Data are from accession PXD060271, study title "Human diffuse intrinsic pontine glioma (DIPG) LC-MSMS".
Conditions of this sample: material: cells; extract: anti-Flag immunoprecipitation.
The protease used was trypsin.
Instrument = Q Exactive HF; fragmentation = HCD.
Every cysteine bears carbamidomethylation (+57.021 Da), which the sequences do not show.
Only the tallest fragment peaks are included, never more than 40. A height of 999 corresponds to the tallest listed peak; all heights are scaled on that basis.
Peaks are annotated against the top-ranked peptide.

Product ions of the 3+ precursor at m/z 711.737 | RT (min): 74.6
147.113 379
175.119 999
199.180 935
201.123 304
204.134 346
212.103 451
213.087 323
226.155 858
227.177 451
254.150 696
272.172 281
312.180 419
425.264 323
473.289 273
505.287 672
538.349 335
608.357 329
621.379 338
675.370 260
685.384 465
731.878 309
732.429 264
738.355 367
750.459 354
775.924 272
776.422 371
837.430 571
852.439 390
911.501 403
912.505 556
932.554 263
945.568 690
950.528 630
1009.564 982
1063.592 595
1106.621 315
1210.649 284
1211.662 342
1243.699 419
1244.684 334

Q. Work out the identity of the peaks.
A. y1+ +R = 175.119; y2+ +H = 312.180; y3+ +L = 425.264; y4+ +L = 538.349; y5+ +M[+15.9949] = 685.384; y7+ +NI = 912.505; y8+ +P = 1009.564; y8++ = 505.287; b2+ +IL = 227.177; b7+ = 750.459; b17++ = 911.501; y8-CH4SO+ = 945.568; y8-CH4SO++ = 473.289; y14-H2O++ = 776.422; b9-H2O+ = 932.554; b11-H2O+ = 1106.621; a2+ = 199.180; int. SL = 201.123; int. PN = 212.103

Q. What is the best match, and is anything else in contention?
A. ILIHSVSLSSSPNIM[+15.9949]LLHR
Assignment confidence: secure

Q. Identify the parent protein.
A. WD repeat-containing protein 36 (WDR36, Q8NI36), residues 516 to 534.

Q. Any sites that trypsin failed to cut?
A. Zero missed sites.

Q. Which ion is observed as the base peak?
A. The peak at m/z 175.119 belongs to y1+, i.e. the last residue (R), charge 1+.